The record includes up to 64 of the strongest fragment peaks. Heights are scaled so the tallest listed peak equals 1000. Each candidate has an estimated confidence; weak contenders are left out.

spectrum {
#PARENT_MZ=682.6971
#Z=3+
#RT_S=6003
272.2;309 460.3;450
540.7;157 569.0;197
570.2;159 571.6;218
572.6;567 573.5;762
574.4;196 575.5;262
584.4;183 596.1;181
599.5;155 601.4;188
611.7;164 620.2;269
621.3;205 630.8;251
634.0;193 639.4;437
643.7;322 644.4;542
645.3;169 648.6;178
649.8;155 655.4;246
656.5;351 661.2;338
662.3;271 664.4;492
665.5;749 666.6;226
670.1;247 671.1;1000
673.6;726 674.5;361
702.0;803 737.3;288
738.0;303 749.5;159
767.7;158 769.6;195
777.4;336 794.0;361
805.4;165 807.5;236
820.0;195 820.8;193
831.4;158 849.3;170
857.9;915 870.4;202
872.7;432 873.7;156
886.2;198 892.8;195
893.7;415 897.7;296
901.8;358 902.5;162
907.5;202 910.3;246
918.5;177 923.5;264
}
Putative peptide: [Carbamidomethyl]-APAIFVIQNNNYAISTPR
Estimated confidence: unlikely, 35%
Alternatives: something unlisted [likely, 65%]
Peak assignments: 272.2 is y2; 460.3 is y4; 573.5 is y5; 574.4 is y5 iso1; 575.5 is y10^2; 639.4 is y11^2; 644.4 is y6; 645.3 is y6 iso1; 656.5 is b6; 702.0 is b12^2; 769.6 is b7; 794.0 is b14^2; 807.5 is y7

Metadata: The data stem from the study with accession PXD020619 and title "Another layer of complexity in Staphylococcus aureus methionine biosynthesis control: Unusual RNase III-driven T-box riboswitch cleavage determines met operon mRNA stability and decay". This one is from Staphylococcus aureus subsp. aureus str. Newman. Enzyme used for proteolysis: trypsin. Fragmentation = CID. Fragment masses are of low resolution, good to about 0.5 m/z.